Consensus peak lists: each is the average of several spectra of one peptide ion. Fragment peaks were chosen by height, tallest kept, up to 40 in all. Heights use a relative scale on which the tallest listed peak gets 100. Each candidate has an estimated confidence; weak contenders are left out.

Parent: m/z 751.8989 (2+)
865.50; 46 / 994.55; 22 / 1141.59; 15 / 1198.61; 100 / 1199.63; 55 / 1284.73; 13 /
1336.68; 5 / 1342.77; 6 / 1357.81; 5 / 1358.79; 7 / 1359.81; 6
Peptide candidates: {"[iTRAQ8plex]-GFEGGQTALYR": "90%"}
Mods: an iTRAQ 8-plex tag on the N-terminus | Molecular formula: C60[13C]7H103N18[15N]O20 | Bond coverage: 3 of 10 | Source protein: Large ribosomal subunit protein uL15c (RPL15, P25873) | Taxon: Arabidopsis thaliana
Peak assignments:
865.50; 46 [y_8] / 994.55; 22 [y_9] / 1141.59; 15 [y_10] / 1198.61; 100 [none] / 1199.63; 55 [none] / 1284.73; 13 [none] /
1336.68; 5 [none] / 1342.77; 6 [none] / 1357.81; 5 [none] / 1358.79; 7 [none] / 1359.81; 6 [none]

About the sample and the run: The sample comes from Arabidopsis thaliana. Ions fragmented via CID. Fragments were measured at unit resolution, so match them within 0.5 m/z.